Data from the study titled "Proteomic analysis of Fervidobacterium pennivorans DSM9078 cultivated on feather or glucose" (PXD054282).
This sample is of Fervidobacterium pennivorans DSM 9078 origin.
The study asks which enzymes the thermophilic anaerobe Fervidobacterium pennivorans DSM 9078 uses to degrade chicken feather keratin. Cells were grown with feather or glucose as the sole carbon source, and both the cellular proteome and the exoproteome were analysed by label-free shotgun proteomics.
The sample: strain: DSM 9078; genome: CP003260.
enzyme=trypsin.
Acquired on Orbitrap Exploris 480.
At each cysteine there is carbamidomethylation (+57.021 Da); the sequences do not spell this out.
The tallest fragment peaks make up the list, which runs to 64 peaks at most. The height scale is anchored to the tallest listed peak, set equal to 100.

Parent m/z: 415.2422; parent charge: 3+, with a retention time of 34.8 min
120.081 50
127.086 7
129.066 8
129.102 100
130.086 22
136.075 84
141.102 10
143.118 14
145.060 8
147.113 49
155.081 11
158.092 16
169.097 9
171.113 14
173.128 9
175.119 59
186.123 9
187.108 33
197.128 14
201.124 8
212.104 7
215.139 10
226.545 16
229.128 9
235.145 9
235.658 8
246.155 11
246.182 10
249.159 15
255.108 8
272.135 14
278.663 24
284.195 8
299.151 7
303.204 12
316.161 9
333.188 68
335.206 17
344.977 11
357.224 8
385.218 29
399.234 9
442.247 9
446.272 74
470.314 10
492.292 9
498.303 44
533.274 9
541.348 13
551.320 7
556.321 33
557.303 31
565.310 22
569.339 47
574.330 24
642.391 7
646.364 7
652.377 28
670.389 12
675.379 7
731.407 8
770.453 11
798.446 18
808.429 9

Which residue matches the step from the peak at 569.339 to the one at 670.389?
Gap: 101.050 | Match: threonine (T) | Residue mass: 101.048

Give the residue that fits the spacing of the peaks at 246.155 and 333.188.
The interval measures 87.033 and matches serine (S), residue mass 87.032.

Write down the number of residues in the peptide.
Peptide length = 11 residues.

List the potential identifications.
DRIIATQLSAR
Estimated confidence: very high
Also possible: nothing close

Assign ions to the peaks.
| m/z | ion |
|---|---|
| 158.092 | y1-NH3 |
| 173.128 | int. LS-CO |
| 175.119 | y1 |
| 201.124 | int. LS |
| 229.128 | y2-NH3 |
| 246.155 | y2 |
| 255.108 | b2-NH3 |
| 272.135 | b2 |
| 278.663 | y5-H2O 2+ |
| 316.161 | y3-NH3 |
| 333.188 | y3 |
| 357.224 | a3 |
| 385.218 | b3 |
| 446.272 | y4 |
| 498.303 | b4 |
| 541.348 | a5 |
| 556.321 | y5-H2O |
| 557.303 | y5-NH3 |
| 569.339 | b5 |
| 574.330 | y5 |
| 642.391 | a6 |
| 652.377 | b6-H2O |
| 670.389 | b6 |
| 675.379 | y6 |
| 770.453 | a7 |
| 798.446 | b7 |

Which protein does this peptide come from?
6-phosphofructokinase (Ferpe_1765, H9UE75), residues 275 to 285.

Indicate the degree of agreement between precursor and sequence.
Against the calculated m/z of 415.2421, the error is +0.3 ppm.

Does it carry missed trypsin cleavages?
Uncut after R2; total 1.